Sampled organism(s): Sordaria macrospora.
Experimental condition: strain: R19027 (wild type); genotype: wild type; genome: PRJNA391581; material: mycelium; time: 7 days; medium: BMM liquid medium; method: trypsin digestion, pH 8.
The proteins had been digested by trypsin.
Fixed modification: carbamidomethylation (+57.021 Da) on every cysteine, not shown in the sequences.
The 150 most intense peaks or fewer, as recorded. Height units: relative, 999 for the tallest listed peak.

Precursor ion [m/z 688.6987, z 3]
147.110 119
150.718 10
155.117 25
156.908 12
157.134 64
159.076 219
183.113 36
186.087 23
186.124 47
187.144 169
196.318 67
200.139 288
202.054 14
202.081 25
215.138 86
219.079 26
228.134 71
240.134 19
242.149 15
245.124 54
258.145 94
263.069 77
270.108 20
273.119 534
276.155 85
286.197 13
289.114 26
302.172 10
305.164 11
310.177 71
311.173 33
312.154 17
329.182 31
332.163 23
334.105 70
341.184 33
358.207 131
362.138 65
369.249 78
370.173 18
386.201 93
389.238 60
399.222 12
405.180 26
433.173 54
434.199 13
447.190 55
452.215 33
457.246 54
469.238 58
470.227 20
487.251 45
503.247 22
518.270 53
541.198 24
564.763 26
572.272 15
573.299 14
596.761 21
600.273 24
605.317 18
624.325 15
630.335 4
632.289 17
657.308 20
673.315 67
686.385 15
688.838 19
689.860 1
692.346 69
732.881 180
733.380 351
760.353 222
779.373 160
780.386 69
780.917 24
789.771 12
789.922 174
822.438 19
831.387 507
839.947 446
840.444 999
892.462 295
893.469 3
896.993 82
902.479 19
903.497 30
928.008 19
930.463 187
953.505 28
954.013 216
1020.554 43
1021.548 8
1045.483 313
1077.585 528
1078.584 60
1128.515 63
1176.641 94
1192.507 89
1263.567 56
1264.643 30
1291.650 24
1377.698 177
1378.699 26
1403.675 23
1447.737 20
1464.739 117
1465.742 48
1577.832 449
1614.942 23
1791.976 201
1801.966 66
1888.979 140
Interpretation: SANITISNSVGKLSSSEIEK
Reliability: confident, 99%
Could also be: none
Calculated mass: 2063.0746 Da | Matched intensity: 52% | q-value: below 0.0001 | Protein: non-chaperonin molecular chaperone ATPase (SMACR_04972, A0A8S8ZGD3) | Location: 588-607 | Protein's organism: Sordaria macrospora | Residues the ladder does not order: S1-A2, N8-S9, S16-E17
Interpreted peaks: y1 (147.11), b2 (159.08), AN internal (186.09), GK internal (186.12), IT-CO internal (187.14), NI-CO internal (200.14), SN internal (202.08), IT internal (215.14), NI internal (228.13), a3 (245.12), y2-H2O (258.15), b3 (273.12), y2 (276.16), SNS internal (289.11), TIS internal (302.17), NIT-H2O internal (311.17), NIT internal (329.18), a4 (358.21), b4 (386.20), y3 (389.24), b5-H2O (469.24), b5-NH3 (470.23), b5 (487.25), y5 (605.32), y6 (692.35), y14^2 (732.88), y7 (779.37), y15-NH3^2 (780.92), y16^2 (839.95), y8 (892.46), y8 M+1 (893.47), y18^2 (953.51), y9 (1020.55), y10 (1077.59), y10 M+1 (1078.58), y11 (1176.64), y13 (1377.70), y13 M+1 (1378.70), y14-NH3 (1447.74), y14 (1464.74), y14 M+1 (1465.74), y15 (1577.83), y17 (1791.98), y18-NH3 (1888.98)
Probably co-isolated: IAM(ox)DVASSEFYK [z=2] - y2 (310.18), b3 (332.16), b4 (447.19), y3 (457.25), y5 (673.32), y6 (760.35), y7 (831.39), y9 (1045.48)